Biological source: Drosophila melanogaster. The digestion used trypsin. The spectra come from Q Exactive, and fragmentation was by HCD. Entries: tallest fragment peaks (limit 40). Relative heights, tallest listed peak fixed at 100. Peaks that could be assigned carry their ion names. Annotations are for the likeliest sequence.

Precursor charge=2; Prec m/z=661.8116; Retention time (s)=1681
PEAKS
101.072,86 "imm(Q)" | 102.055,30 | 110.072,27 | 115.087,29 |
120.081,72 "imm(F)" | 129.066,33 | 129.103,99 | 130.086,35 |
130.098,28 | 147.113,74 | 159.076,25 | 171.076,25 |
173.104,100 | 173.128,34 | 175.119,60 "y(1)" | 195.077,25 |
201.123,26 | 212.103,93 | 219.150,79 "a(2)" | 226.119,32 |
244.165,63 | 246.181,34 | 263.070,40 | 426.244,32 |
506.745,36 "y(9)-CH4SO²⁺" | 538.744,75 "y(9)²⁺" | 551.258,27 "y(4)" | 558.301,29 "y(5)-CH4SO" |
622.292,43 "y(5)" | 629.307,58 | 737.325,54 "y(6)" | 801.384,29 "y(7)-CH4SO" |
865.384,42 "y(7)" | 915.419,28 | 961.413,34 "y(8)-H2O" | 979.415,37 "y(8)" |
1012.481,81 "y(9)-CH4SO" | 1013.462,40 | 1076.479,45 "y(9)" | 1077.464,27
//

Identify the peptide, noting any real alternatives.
{"FVPNQDATM(+15.99)QR": 0.99}

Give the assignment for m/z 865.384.
m/z 865.384 = y(7); the last 7 residues (QDATMQR), charge 1+.